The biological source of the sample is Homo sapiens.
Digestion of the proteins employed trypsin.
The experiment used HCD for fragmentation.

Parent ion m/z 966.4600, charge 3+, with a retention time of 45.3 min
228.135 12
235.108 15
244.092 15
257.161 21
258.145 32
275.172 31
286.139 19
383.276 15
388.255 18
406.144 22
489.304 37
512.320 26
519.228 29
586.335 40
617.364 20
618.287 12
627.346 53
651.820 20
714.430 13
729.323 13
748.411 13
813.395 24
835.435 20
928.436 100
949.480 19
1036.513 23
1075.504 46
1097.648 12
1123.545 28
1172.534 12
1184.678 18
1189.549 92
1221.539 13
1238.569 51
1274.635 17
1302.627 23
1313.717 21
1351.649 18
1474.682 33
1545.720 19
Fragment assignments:
- 928.436: b8
- 1189.549: b10
- 627.346: b5
- 1238.569: y11
- 1075.504: b9
- 489.304: y4
- 1474.682: b13
- 258.145: y2-NH3
- 275.172: y2
- 1123.545: y10
- 512.320: b4
- 1302.627: b11
- 1036.513: y9
- 257.161: y2-H2O
- 651.820: b11^2+
- 617.364: y5
- 835.435: y7
- 1545.720: b14
- 949.480: y8
- 286.139: LGD internal
- 1351.649: y12
- 388.255: y3
- 1274.635: a11
- 383.276: b3
- 244.092: GDA internal
- 748.411: y6
- 1221.539: y11-NH3
- 729.323: b13-NH3^2+
- 1172.534: b10-NH3
- 228.135: NL internal
Peptide call: RLLEDGEDFNLGDALDSSNSMQTIQK with an M+1 precursor (prob. 90%)
PTMs: none
Monoisotopic mass: 2895.3556 Da
Explained intensity: 81%
Source protein: Keratin, type I cytoskeletal 18 (KRT18, P05783)
Protein positions: 382-407
Protein's organism: Homo sapiens
Neutral mass: 2896.358 Da (M+1 peak)
Stretches of unproven order: R1-L3, G6-D8, G12-D13, Q25-K26